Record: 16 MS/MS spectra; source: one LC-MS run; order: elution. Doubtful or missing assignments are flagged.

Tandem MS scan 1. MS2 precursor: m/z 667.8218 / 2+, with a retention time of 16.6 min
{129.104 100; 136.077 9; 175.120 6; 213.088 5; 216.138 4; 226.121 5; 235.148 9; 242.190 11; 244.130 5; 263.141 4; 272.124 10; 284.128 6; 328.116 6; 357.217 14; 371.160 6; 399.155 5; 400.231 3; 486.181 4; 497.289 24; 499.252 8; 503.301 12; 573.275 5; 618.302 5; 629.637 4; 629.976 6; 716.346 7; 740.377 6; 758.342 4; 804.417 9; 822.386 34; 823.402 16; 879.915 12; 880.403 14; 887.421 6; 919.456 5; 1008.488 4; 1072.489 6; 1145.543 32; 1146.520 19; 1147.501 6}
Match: VYGQM(+15.99)NEPPGAR
Probability: 0.85
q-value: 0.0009; Precursor neutral mass: 1333.629 Da
Peak identities: 136.077 = imm. Y; 175.120 = y1; 235.148 = a2; 263.141 = b2; 400.231 = y4; 497.289 = y5; 740.377 = y7; 887.421 = y8; 1008.488 = y10-CH4SO; 1072.489 = y10

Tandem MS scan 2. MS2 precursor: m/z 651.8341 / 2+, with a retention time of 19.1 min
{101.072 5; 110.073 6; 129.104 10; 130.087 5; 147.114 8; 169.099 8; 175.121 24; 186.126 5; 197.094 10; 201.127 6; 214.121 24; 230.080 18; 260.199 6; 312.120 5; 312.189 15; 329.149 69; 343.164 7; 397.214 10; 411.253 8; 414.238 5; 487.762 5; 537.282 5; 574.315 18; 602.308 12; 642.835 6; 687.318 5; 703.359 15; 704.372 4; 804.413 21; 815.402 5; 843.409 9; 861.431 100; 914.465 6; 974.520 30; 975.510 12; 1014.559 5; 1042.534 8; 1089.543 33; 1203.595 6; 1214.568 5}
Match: VNDLGTEYVHR
Probability: 0.99
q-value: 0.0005; Precursor neutral mass: 1301.654 Da
Peak identities: 110.073 = imm. H; 175.121 = y1; 186.126 = a2; 197.094 = b2-NH3; 214.121 = b2; 230.080 = int ND; 312.120 = b3-NH3; 329.149 = b3; 343.164 = int NDL; 411.253 = y3; 487.762 = y8++; 574.315 = y4; 642.835 = precursor-H2O++; 703.359 = y5; 804.413 = y6; 861.431 = y7; 974.520 = y8; 1089.543 = y9; 1203.595 = y10

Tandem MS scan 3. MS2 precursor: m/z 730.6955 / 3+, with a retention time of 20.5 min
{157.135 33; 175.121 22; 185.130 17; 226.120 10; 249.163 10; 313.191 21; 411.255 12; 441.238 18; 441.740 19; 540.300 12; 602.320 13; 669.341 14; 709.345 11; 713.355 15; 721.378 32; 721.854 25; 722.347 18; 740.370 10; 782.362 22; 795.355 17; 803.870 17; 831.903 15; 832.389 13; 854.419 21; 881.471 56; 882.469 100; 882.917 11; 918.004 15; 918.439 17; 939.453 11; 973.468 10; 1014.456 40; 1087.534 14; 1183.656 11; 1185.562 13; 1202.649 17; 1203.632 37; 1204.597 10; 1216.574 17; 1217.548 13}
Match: ALQATVGNSYK(+43.01)C(+57.02)NAEEHVR
Probability: 0.85
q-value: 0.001; Precursor neutral mass: 2189.065 Da
Peak identities: 157.135 = a2; 175.121 = y1; 185.130 = b2; 313.191 = b3; 411.255 = y3; 540.300 = y4; 669.341 = y5; 740.370 = y6; 795.355 = y13-NH3++; 803.870 = y13++; 854.419 = y7; 939.453 = y16++; 1014.456 = y8; 1185.562 = y9

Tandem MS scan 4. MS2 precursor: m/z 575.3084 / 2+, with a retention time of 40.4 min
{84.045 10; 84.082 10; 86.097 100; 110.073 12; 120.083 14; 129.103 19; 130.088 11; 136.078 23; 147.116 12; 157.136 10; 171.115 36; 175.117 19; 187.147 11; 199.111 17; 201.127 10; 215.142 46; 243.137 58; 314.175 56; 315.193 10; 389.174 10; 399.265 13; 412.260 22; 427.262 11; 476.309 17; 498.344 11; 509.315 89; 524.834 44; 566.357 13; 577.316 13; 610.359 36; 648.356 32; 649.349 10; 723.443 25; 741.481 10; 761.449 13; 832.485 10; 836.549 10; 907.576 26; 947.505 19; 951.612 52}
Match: TTDAIALAMSR
Probability: 0.90
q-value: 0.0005; Precursor neutral mass: 1148.602 Da
Peak identities: 86.097 = imm. L/I; 175.117 = y1; 389.174 = b4; 577.316 = y5; 648.356 = y6; 761.449 = y7; 832.485 = y8; 947.505 = y9

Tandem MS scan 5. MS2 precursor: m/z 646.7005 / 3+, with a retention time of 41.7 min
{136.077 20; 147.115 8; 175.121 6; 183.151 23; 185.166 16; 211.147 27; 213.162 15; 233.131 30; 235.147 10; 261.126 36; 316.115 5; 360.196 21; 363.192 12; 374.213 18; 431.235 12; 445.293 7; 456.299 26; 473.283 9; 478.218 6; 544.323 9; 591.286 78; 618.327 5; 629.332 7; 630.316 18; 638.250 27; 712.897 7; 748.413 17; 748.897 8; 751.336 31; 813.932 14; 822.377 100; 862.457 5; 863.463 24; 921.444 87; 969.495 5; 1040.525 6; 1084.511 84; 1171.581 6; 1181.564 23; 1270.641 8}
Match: VIVMAATNRPNSIDPALR
Probability: 0.90
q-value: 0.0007; Precursor neutral mass: 1937.080 Da
Peak identities: 175.121 = y1; 185.166 = a2; 213.162 = b2; 456.299 = y4; 618.327 = y11-NH3++; 712.897 = y13++; 748.413 = y14++; 813.932 = y15++; 863.463 = y16++

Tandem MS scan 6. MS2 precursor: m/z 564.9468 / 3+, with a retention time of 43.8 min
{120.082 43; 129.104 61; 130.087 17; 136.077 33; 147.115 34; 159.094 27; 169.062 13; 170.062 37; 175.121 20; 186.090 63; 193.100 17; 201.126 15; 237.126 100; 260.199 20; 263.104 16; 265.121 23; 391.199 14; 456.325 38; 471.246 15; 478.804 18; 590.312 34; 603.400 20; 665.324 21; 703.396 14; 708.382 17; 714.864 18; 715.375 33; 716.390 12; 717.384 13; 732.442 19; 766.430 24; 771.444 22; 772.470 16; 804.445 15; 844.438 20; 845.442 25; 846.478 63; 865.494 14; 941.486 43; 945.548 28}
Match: TYVSSFYHAFSGAQK
Probability: 0.90
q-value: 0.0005; Precursor neutral mass: 1691.819 Da
Peak identities: 120.082 = imm. F; 129.104 = y1-H2O; 130.087 = y1-NH3; 136.077 = imm. Y; 147.115 = y1; 237.126 = a2; 265.121 = b2; 665.324 = y12++; 708.382 = y7; 714.864 = y13++; 845.442 = y8

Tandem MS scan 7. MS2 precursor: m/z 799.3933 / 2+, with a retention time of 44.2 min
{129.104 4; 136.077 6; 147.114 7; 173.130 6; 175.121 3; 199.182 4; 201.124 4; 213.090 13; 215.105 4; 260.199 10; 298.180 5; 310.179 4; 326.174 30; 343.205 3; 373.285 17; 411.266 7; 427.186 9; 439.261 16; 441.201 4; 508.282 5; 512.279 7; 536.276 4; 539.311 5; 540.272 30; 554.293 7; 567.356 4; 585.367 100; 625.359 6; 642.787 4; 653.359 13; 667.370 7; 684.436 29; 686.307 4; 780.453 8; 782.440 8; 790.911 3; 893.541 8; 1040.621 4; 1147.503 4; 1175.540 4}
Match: LISHDEMFSDIYK
Probability: 0.90
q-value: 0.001; Precursor neutral mass: 1596.772 Da
Peak identities: 129.104 = y1-H2O; 136.077 = imm. Y; 147.114 = y1; 199.182 = a2; 310.179 = y2; 642.787 = y10++; 686.307 = y11++; 1147.503 = y9

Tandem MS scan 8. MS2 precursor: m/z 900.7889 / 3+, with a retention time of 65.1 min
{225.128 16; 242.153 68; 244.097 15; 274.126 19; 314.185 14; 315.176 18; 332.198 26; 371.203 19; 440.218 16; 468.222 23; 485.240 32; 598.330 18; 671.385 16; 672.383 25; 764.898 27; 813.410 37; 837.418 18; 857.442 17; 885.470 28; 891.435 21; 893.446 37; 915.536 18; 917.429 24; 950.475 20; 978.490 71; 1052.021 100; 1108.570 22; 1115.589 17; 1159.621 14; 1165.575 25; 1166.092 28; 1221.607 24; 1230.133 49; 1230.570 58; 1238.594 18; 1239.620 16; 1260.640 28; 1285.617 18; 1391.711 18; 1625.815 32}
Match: IQENIFGIC(+57.02)PHMTEDNKDLIQGK
Probability: 0.90
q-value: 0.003; Precursor neutral mass: 2699.345 Da
Peak identities: 225.128 = b2-NH3; 242.153 = b2; 314.185 = y3-H2O; 315.176 = y3-NH3; 332.198 = y3; 371.203 = b3; 468.222 = b4-NH3; 485.240 = b4; 598.330 = b5; 813.410 = y14++; 915.536 = y8; 978.490 = y17++; 1052.021 = y18++; 1108.570 = y19++; 1159.621 = y10; 1165.575 = y20++; 1221.607 = y21-NH3++; 1260.640 = y11; 1285.617 = y22-NH3++; 1391.711 = y12; 1625.815 = y14

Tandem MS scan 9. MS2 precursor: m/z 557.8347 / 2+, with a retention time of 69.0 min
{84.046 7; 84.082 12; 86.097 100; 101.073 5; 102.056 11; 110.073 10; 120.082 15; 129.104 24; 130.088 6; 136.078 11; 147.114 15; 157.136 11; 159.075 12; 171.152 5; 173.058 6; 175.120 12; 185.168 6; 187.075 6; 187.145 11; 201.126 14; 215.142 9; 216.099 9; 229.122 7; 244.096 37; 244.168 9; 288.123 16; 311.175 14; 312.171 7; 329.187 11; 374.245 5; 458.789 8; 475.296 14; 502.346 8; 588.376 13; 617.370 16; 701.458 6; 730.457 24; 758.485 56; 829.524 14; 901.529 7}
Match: VDAQLLTVQK
Probability: 0.99
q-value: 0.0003; Precursor neutral mass: 1113.655 Da
Peak identities: 84.046 = imm. Q-NH3; 84.082 = imm. K-NH3; 86.097 = imm. L/I; 101.073 = imm. Q; 129.104 = y1-H2O; 130.088 = y1-NH3; 147.114 = y1; 311.175 = int TVQ-H2O; 329.187 = int TVQ; 374.245 = y3; 475.296 = y4; 588.376 = y5; 701.458 = y6; 829.524 = y7

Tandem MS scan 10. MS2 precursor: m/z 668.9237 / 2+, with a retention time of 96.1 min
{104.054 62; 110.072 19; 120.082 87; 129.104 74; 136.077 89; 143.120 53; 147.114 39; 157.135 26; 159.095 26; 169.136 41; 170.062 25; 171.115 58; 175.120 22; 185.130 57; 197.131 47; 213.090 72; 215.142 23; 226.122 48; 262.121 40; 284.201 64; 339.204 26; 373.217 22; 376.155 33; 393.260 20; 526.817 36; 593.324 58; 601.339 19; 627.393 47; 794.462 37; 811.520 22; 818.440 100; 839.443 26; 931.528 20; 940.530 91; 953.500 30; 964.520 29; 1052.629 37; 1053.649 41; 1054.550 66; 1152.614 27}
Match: ALVLEALPQIAAK
Probability: 0.99
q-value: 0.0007; Precursor neutral mass: 1335.833 Da
Peak identities: 129.104 = y1-H2O; 147.114 = y1; 157.135 = a2; 185.130 = b2; 284.201 = b3; 627.393 = y6; 811.520 = y8; 1053.649 = y10

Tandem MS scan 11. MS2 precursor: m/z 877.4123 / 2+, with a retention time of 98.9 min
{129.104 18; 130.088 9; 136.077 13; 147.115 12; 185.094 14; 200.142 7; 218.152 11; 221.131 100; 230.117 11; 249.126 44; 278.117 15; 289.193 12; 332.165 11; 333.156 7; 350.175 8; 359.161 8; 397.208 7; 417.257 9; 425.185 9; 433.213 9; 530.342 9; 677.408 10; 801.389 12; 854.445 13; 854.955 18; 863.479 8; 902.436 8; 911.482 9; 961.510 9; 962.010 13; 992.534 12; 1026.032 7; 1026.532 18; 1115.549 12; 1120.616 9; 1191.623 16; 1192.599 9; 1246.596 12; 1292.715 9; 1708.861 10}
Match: GGYMVMGDSFNTSLFK
Probability: 0.80
Precursor neutral mass: 1752.810 Da
Peak identities: 129.104 = y1-H2O; 130.088 = y1-NH3; 136.077 = imm. Y; 147.115 = y1; 278.117 = b3; 1115.549 = y10; 1246.596 = y11

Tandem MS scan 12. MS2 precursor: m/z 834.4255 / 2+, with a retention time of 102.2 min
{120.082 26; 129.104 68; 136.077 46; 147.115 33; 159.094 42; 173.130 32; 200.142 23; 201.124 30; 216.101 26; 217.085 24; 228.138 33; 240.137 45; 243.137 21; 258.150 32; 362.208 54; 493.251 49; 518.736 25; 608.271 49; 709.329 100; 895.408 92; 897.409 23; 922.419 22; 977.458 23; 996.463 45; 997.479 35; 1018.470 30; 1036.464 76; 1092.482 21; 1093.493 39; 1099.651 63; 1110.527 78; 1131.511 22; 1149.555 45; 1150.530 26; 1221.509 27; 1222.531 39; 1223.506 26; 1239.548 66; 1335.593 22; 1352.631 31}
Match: TVEEVDAAMNARPHK
Probability: 0.40
Precursor neutral mass: 1666.836 Da
Peak identities: 129.104 = y1-H2O; 147.115 = y1; 173.130 = a2; 201.124 = b2; 1110.527 = y10; 1131.511 = b11

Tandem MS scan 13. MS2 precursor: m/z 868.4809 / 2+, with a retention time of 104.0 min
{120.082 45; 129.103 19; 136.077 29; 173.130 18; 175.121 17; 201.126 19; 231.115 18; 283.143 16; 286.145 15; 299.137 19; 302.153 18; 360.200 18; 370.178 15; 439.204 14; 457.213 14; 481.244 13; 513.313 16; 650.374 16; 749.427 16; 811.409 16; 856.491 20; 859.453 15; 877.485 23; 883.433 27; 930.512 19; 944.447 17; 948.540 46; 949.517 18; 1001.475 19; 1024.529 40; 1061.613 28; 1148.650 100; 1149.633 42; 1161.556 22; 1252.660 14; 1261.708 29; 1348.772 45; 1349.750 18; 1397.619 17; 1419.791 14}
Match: TGSAASISLAQYLINAR
Probability: 0.99
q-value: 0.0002; Precursor neutral mass: 1734.947 Da
Peak identities: 136.077 = imm. Y; 173.130 = int SI-CO; 175.121 = y1; 201.126 = int SI; 299.137 = b4-H2O; 360.200 = y3; 370.178 = b5-H2O; 457.213 = b6-H2O; 749.427 = y6; 859.453 = b10; 877.485 = y7; 948.540 = y8; 1061.613 = y9; 1148.650 = y10; 1261.708 = y11; 1348.772 = y12; 1419.791 = y13

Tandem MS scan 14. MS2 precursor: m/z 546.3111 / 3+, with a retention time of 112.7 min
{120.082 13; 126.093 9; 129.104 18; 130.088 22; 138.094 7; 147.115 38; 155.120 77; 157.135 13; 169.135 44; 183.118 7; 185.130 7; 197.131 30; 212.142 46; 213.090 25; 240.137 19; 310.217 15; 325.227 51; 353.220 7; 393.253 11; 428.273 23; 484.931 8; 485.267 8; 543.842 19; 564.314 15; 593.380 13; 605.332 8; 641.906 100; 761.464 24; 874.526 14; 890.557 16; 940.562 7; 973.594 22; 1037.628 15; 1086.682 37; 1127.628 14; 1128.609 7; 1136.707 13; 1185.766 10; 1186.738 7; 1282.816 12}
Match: LAPDLPEDLYHLIK
Probability: 0.50
Precursor neutral mass: 1635.911 Da
Peak identities: 129.104 = y1-H2O; 130.088 = y1-NH3; 147.115 = y1; 157.135 = a2; 185.130 = b2; 484.931 = y12+++; 485.267 = y12+++ M+1; 564.314 = y9++; 1127.628 = y9

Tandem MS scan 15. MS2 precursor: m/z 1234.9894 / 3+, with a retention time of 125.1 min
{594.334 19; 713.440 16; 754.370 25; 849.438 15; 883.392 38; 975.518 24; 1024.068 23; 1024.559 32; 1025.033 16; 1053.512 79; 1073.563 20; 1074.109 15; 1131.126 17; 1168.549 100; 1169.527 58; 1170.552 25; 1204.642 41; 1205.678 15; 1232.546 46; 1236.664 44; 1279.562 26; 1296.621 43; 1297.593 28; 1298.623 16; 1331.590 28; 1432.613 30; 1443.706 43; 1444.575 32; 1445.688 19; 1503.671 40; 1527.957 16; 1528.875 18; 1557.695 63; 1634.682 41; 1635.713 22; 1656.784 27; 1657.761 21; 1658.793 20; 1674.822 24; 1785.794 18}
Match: LNKPFLFDTKPLIVQYEVNFQN(+0.98)GIEC(+57.02)GGAYVK
Probability: 0.90
Precursor neutral mass: 3701.946 Da
Peak identities: 594.334 = y6; 713.440 = b6; 754.370 = y7; 883.392 = y8; 975.518 = b8; 1024.068 = b17++; 1053.512 = y10; 1168.549 = y11; 1279.562 = y12-NH3; 1296.621 = y12; 1557.695 = y14; 1656.784 = y15; 1785.794 = y16

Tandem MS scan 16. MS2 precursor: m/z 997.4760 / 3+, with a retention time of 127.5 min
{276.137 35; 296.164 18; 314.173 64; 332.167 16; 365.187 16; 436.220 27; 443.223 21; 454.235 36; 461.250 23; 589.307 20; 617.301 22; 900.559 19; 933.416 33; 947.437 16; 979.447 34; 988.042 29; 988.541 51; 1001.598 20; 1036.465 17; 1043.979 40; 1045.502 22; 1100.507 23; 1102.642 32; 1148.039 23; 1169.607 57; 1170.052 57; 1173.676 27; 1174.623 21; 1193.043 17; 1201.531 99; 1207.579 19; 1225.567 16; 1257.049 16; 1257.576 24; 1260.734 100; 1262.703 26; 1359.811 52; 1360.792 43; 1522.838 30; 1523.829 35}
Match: EALFQPSFLGM(+15.99)ESC(+57.02)GIHETTFNSIMK
Probability: 0.50
Precursor neutral mass: 2989.406 Da
Peak identities: 296.164 = b3-H2O; 314.173 = b3; 332.167 = int SIM; 443.223 = b4-H2O; 461.250 = y4-NH3; 589.307 = b5; 1100.507 = y19-H2O++; 1193.043 = y21-NH3++; 1201.531 = y21++; 1207.579 = y10; 1257.049 = b22++

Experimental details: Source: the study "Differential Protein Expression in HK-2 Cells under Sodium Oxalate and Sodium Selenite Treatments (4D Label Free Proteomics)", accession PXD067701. Origin (species): Homo sapiens. The sample: strain: HK-2; material: cells. The sample was digested using trypsin. Data were collected with HCD fragmentation on Q Exactive.